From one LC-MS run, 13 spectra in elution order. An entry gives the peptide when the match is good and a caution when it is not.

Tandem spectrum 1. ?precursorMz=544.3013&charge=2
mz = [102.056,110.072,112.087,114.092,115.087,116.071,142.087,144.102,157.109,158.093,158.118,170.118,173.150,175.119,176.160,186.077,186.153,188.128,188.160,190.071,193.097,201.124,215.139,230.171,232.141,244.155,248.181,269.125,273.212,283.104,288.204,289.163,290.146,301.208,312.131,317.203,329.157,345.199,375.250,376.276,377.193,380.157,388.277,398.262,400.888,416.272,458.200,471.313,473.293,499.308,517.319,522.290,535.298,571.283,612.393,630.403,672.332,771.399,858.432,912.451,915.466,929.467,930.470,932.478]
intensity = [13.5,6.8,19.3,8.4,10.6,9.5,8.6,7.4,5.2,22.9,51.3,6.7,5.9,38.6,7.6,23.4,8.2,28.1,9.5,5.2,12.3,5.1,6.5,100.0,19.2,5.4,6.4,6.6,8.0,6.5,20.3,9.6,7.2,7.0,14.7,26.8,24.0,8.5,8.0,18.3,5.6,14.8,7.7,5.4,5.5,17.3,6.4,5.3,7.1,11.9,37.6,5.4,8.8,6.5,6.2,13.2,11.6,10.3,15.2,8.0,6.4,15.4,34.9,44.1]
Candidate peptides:
#1 [TMT6plex]-SVTLED[Dehydrated]GR (prob. 0.90)
Elemental formula: C43[13C]4H79N12[15N]O16 | Error: +0.8 ppm
Fragment assignments:
immonium E	102.056
immonium R-NH3	112.087
y1-H2O	157.109
y1-NH3	158.093
y1	175.119
cleaved tag	230.171
y2	232.141
y3-NH3	312.131
b1	317.203
y3	329.157
a2	388.277
b2-H2O	398.262
b2	416.272
y4	458.200
b3-H2O	499.308
b3	517.319
parent-H2O++	535.298
y5	571.283
b4-H2O	612.393
b4	630.403
y6	672.332
y7	771.399

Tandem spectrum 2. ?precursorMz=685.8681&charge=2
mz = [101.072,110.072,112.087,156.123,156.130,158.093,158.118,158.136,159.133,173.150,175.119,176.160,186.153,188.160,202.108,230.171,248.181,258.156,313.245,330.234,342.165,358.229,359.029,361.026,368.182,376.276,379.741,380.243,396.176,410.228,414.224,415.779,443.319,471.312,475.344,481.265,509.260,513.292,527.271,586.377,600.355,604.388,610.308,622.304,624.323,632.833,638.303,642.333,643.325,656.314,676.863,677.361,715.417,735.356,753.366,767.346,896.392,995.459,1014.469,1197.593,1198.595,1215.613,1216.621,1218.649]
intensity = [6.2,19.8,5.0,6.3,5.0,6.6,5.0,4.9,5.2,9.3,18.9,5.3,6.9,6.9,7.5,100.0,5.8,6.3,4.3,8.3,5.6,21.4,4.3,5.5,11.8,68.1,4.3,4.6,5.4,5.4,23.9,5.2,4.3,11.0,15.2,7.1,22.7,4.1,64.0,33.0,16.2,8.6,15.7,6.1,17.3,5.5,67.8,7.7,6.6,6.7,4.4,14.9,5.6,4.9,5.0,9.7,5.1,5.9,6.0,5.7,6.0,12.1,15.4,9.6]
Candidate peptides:
#1 [TMT6plex]-QLEEEVK[TMT6plex] with a calcium ion in place of two protons (+37.947 Da) (unlocalised) (prob. 0.90)
Fragment assignments:
immonium Q	101.072
cleaved tag	230.171
a1	330.234
b1	358.229
y1	376.276
a2	443.319
b2	471.312
y2	475.344
y3-H2O	586.377
y3	604.388
a3	610.308
b3	638.303
parent-H2O++	676.863
y4-H2O	715.417
b4	767.346
b5	896.392
b6	995.459

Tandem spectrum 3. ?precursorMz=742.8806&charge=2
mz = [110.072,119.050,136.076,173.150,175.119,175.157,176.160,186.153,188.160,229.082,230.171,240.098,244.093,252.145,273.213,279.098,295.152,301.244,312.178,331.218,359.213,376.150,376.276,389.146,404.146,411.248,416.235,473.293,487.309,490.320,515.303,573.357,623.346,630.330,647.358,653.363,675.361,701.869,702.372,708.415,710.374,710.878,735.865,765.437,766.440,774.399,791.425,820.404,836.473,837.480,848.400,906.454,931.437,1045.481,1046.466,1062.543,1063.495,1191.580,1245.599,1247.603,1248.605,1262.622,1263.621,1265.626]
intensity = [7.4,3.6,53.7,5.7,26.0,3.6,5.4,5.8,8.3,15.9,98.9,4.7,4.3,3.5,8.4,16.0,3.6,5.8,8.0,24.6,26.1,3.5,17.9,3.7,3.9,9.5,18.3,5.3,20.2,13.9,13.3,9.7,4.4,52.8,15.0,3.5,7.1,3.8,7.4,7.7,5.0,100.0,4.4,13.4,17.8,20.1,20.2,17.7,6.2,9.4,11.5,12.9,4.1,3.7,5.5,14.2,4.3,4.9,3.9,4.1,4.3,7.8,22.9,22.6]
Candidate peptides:
#1 [TMT6plex]-EGVDW[Dioxidation]M[Oxidation]NK[TMT6plex] (prob. 0.90)
Elemental formula: C58[13C]8H103N13[15N]2O21S | Error: +5.6 ppm
Fragment assignments:
cleaved tag	230.171
a1	331.218
b1	359.213
y1	376.276
b2	416.235
y2-NH3	473.293
a3	487.309
y2	490.320
b3	515.303
y3-CH4SO	573.357
b4	630.330
parent-CH4SO++	710.878
y4-CH4SO	791.425
a5	820.404
b5	848.400
y5-CH4SO	906.454
b6-CH4SO	931.437
b7-CH4SO	1045.481
y7-CH4SO	1062.543

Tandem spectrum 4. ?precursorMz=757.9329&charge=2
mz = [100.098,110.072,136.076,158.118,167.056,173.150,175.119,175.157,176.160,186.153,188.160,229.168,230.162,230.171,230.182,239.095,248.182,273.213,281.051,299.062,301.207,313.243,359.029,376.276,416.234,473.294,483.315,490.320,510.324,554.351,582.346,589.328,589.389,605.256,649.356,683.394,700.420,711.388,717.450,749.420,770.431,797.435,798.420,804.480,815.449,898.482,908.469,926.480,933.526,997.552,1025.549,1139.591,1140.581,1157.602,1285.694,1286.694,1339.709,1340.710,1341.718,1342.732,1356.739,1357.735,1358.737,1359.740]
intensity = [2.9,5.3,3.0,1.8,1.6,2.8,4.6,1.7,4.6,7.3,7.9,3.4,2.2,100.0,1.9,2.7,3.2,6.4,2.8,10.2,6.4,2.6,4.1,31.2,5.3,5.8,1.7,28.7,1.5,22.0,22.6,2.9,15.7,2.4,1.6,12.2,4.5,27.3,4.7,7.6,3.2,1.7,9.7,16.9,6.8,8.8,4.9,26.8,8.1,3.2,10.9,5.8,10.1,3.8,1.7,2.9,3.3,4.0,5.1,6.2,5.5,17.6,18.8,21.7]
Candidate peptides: no reliable match

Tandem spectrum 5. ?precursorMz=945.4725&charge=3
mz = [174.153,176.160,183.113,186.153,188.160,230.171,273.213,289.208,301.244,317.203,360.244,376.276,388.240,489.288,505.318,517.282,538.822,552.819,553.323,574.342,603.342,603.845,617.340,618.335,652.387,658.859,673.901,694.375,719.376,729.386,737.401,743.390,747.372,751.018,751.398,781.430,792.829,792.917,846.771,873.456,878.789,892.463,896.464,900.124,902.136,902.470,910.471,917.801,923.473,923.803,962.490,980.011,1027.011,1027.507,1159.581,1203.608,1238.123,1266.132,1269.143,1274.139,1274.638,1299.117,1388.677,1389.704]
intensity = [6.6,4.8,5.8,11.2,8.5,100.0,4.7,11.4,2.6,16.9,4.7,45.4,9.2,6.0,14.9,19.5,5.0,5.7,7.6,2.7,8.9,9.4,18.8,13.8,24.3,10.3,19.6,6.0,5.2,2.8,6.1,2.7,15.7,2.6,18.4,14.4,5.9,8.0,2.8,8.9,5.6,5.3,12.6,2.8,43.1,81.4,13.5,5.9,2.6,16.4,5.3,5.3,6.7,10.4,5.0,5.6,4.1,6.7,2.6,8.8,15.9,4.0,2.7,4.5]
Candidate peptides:
#1 [TMT6plex]-SAETEK[TMT6plex]EM[Oxidation]ANMK[Succinyl]EEFEK[TMT6plex] (prob. 0.55)
#2 [TMT6plex]-SAETEK[TMT6plex]EMANM[Oxidation]K[Succinyl]EEFEK[TMT6plex] (prob. 0.30)
Too few site-determining ions to place the modification firmly.
Fragment assignments (top candidate):
cleaved tag	230.171
a1	289.208
b1	317.203
a2	360.244
y1	376.276
b2	388.240
a3	489.288
y2	505.318
b3	517.282
b6++	552.819
b6++ iso1	553.323
b7++	617.340
b4	618.335
y3	652.387
a5	719.376
b5	747.372
y4	781.430
y5-H2O	892.463
y5	910.471

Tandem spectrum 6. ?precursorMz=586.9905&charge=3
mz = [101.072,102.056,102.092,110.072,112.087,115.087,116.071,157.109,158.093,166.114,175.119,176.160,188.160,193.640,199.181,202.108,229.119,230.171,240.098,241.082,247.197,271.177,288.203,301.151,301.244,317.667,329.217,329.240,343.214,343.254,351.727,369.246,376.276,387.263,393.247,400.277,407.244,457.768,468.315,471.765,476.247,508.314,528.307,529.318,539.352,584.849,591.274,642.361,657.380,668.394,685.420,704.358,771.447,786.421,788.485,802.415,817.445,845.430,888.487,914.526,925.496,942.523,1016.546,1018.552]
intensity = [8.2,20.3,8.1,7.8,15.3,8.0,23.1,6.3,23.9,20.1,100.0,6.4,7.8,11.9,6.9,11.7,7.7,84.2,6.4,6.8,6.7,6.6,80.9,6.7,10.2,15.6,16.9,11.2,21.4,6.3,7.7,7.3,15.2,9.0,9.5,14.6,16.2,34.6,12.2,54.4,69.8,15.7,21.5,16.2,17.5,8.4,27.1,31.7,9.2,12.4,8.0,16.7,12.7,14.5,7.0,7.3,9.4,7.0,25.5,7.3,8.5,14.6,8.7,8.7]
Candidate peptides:
#1 [TMT6plex]-RVAEQELLDASE[Methyl]R (prob. 0.90)
Elemental formula: C71[13C]4H128N21[15N]O26 | Error: +1.3 ppm
Fragment assignments:
immonium Q	101.072
immonium E	102.056
immonium R-NH3	112.087
y1-H2O	157.109
y1-NH3	158.093
y1	175.119
b1++	193.640
internal LD	229.119
cleaved tag	230.171
y2-NH3	301.151
b4++	343.214
b5++	407.244
b2-NH3	468.315
b6++	471.765
y4	476.247
b7++	528.307
b3-NH3	539.352
b8++	584.849
y5	591.274
b9++	642.361
b4-NH3	668.394
b4	685.420
y6	704.358
y7	817.445
a6	914.526
b6-NH3	925.496
b6	942.523

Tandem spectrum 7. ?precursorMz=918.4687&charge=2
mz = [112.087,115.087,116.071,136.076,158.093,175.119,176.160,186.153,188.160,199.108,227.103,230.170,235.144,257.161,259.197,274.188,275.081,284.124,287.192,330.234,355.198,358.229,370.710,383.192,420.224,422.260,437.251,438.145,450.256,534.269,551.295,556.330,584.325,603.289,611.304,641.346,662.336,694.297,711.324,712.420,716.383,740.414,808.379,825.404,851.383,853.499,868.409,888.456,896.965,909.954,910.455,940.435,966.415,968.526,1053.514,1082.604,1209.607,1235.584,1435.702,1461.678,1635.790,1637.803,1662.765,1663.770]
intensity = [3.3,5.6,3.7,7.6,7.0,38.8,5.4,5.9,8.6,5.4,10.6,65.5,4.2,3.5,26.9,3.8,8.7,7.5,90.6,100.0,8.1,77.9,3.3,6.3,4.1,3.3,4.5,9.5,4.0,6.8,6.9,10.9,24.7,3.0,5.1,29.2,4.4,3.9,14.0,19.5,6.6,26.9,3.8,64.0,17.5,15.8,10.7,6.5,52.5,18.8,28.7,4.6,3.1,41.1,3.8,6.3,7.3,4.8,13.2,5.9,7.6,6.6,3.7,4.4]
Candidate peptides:
#1 [TMT6plex]-GAPEGVIDRC[Carbamidomethyl]N[Deamidated]YVR (prob. 0.90)
Elemental formula: C75[13C]4H127N22[15N]O25S | Error: +1.6 ppm
Fragment assignments:
immonium R-NH3	112.087
immonium Y	136.076
y1-NH3	158.093
y1	175.119
internal PE-CO	199.108
internal PE	227.103
cleaved tag	230.170
y2-NH3	257.161
a1	259.197
y2	274.188
internal PEG	284.124
b1	287.192
a2	330.234
b2	358.229
internal PEGV	383.192
y3-NH3	420.224
y3	437.251
y4-H2O	534.269
a4	556.330
b4	584.325
internal PEGVID	611.304
b5	641.346
a6	712.420
b6	740.414
y6-NH3	851.383
b7	853.499
y6	868.409
parent-NH3++	909.954
parent-NH3++ iso1	910.455
y7-NH3	966.415
b8	968.526
y10-NH3	1235.584
y12-NH3	1461.678

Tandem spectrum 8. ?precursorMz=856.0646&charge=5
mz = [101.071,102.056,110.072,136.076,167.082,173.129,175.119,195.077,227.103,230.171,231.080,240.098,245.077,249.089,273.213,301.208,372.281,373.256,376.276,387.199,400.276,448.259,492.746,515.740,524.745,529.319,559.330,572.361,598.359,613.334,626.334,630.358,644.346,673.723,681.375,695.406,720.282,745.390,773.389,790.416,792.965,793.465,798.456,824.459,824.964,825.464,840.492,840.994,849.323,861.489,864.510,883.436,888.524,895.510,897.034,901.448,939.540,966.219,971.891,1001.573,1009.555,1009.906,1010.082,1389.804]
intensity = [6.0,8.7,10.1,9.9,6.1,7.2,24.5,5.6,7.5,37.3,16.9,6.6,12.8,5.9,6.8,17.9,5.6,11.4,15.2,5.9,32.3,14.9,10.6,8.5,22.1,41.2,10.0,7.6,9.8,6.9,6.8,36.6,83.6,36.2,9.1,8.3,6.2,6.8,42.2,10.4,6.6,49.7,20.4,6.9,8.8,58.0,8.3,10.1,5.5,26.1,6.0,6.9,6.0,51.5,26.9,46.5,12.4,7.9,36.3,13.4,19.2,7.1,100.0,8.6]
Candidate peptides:
#1 [TMT6plex]-AVEDEQM[Oxidation]TVNPPEK[TMT6plex]VDPELPK[TMT6plex]PLRNDQEVVR isolated at M+1 (prob. 0.80)
#2 [TMT6plex]-AVEDEQM[Oxidation]TVN[Deamidated]PPEK[TMT6plex]VDPELPK[TMT6plex]PLRNDQEVVR (prob. 0.15)
Deamidation and a 13C precursor both add about 1 Da.
Fragment assignments (top candidate):
immonium Q	101.071
immonium E	102.056
y1	175.119
internal PE	227.103
cleaved tag	230.171
internal M[Oxidation]T-H2O	231.080
internal ED	245.077
internal M[Oxidation]T	249.089
a1	273.213
b1	301.208
a2	372.281
y3	373.256
b2	400.276
b3	529.319
internal K[TMT6plex]VD	572.361
y13+++	598.359
y10++	613.334
b4-H2O	626.334
y5	630.358
b4	644.346
y15+++	673.723
y6	745.390
b5	773.389
internal PEK[TMT6plex]VD	798.456
y12++	840.492
y12++ iso1	840.994
b6-H2O	883.436
y13-NH3++	888.524
internal PPEK[TMT6plex]VD	895.510
y13++	897.034
b6	901.448
y20+++	939.540
y21+++	971.891
y15-NH3++	1001.573
y22+++	1009.906
y15++	1010.082

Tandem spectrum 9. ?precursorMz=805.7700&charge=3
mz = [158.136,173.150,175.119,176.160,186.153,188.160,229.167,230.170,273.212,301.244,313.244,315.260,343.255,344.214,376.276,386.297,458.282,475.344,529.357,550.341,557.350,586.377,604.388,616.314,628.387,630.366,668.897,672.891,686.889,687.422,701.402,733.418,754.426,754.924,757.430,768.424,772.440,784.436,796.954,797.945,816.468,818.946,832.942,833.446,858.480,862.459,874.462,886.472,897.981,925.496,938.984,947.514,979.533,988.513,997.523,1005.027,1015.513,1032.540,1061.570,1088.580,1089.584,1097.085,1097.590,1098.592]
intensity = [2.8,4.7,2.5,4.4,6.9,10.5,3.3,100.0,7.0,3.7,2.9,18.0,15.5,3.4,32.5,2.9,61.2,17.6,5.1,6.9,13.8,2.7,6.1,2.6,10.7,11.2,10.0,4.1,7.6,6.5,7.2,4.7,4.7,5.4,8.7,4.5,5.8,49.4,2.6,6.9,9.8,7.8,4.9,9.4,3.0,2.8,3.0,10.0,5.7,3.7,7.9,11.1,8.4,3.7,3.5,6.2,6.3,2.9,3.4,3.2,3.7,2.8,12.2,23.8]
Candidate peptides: unassigned

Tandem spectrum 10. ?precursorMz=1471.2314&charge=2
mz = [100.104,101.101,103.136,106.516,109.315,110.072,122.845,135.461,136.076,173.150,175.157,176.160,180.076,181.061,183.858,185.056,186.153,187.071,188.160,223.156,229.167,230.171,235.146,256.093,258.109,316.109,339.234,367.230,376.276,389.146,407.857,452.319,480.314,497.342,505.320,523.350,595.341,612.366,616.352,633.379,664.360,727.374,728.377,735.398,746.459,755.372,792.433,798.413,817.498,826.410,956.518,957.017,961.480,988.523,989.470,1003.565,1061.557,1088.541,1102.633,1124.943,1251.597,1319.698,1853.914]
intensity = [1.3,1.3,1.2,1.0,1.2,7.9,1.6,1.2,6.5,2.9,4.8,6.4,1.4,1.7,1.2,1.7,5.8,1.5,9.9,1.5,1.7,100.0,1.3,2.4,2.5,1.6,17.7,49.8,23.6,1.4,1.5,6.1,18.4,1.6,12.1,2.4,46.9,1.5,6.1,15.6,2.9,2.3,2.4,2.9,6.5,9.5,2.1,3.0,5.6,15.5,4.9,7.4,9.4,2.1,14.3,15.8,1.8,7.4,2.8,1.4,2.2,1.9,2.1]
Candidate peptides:
#1 [TMT6plex]-HIDC[Carbamidomethyl]AYVYQNESEVGEAIQEK[TMT6plex] isolated at M+1 (prob. 0.95)
Elemental formula: C122[13C]8H200N30[15N]2O43S
Fragment assignments:
immonium H	110.072
immonium Y	136.076
internal GE	187.071
cleaved tag	230.171
internal QE	258.109
a1	339.234
b1	367.230
y1	376.276
internal IDC[Carbamidomethyl]	389.146
a2	452.319
b2	480.314
y2	505.320
b3	595.341
y3-NH3	616.352
y3	633.379
a4	727.374
a4 iso1	728.377
y4	746.459
b4	755.372
a5	798.413
y5	817.498
b5	826.410
a6	961.480
b6	989.470
y7	1003.565
b7	1088.541
y8	1102.633
b8	1251.597

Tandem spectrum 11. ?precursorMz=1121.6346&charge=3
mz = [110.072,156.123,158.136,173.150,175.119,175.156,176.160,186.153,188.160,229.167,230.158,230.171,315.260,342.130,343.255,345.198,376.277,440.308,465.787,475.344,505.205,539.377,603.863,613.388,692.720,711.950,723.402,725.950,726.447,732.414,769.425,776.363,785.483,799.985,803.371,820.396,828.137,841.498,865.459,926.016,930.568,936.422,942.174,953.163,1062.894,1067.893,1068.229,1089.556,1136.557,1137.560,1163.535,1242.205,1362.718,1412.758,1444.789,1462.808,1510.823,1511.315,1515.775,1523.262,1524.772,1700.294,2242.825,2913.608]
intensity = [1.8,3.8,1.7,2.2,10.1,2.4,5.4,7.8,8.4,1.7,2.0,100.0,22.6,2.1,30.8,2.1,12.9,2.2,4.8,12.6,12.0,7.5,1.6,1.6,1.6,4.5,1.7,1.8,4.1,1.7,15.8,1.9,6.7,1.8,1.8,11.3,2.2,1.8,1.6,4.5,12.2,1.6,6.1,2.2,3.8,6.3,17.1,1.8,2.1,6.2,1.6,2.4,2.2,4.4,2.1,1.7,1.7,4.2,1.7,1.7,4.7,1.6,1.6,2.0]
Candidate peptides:
#1 [TMT6plex]-IPVPEDK[TMT6plex]YTALVDQ[Deamidated]EEK[TMT6plex]EDVK[TMT6plex] (prob. 0.55)
Fragment assignments:
cleaved tag	230.171
a1	315.260
internal PED	342.130
b1	343.255
y1	376.277
b2	440.308
y2	475.344
b3	539.377
y8-H2O++	723.402
y18+++	942.174
y15++	1242.205
y18++	1412.758
b19++	1444.789
y20++	1510.823
y20++ iso1	1511.315

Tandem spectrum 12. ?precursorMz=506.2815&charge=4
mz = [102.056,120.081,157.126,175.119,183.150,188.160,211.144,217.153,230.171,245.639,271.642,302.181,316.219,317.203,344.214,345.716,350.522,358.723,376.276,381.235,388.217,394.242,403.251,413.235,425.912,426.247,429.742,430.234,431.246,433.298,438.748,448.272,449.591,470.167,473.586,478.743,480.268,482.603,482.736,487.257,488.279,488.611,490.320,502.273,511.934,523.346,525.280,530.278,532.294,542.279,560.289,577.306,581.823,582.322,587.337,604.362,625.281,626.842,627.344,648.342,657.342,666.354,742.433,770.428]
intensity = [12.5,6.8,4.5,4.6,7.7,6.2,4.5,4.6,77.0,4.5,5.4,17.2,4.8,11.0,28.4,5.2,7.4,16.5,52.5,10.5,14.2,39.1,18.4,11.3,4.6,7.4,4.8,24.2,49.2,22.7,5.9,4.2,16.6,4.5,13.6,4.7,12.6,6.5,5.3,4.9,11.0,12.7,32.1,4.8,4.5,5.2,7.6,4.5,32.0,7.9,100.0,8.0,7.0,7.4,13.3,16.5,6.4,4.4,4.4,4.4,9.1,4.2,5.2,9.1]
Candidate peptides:
#1 [TMT6plex]-NSEPLVGIILDNGGK[TMT6plex], carrying a potassium ion in place of a proton (+37.956 Da) at an undetermined site (prob. 0.90)
Fragment assignments:
immonium E	102.056
internal PL-CO	183.150
internal PL	211.144
y2++	217.153
cleaved tag	230.171
a1	316.219
b1	344.214
y1	376.276
a2	403.251
b2-H2O	413.235
b2	431.246
y2	433.298
y3	490.320
a3	532.294
b3-H2O	542.279
b3	560.289
y4-NH3	587.337
y4	604.362
y10++	626.842
y10++ iso1	627.344
b4	657.342
a5	742.433
b5	770.428

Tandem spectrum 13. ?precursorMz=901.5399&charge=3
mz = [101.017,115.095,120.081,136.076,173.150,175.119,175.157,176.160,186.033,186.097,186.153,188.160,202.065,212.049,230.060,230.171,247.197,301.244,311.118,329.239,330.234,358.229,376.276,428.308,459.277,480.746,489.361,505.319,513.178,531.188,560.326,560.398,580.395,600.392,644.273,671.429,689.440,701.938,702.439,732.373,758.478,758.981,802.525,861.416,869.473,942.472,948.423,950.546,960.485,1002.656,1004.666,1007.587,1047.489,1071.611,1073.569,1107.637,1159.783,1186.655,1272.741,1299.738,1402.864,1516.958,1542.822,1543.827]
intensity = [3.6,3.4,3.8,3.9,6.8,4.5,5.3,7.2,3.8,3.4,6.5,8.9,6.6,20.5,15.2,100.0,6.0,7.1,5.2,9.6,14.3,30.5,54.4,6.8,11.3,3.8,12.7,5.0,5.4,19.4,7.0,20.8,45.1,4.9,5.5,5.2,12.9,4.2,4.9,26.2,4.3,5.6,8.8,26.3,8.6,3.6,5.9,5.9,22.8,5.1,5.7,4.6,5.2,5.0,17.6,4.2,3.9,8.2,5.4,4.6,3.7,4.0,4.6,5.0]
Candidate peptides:
#1 [TMT6plex]-QTTGDEVLIIQDK[TMT6plex]LEAIK[TMT6plex] isolated at M+1 (prob. 0.99)
Elemental formula: C112[13C]12H212N25[15N]3O37
Fragment assignments:
cleaved tag	230.171
a1	330.234
b1	358.229
y1	376.276
b2	459.277
y2	489.361
b3	560.326
y3	560.398
y6++	580.395
internal K[TMT6plex]LE	600.392
y4-H2O	671.429
y4	689.440
y8++	701.938
y8++ iso1	702.439
b5	732.373
y9++	758.478
y9++ iso1	758.981
y5	802.525
b6	861.416
b7-H2O	942.472
b13++	950.546
b7	960.485
b15++	1071.611
b8	1073.569
y6	1159.783
b9	1186.655
b10	1299.738
y8	1402.864
b12	1542.822
b12 iso1	1543.827

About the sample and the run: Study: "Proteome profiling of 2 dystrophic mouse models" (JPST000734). The sample was taken from Mus musculus. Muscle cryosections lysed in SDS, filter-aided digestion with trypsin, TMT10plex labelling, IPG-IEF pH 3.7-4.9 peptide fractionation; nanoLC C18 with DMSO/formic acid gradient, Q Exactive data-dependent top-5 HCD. Sample conditions: strain: C57BL/6 background; material: tibialis anterior muscle; health: mixed: healthy and Duchenne muscular dystrophy models; multiplexed genotypes: wild type, mdx, mdx52 (3 mice each); fraction: IEF fraction 36. Digestion protease: trypsin. Precursors were fragmented using HCD; instrument: Q Exactive.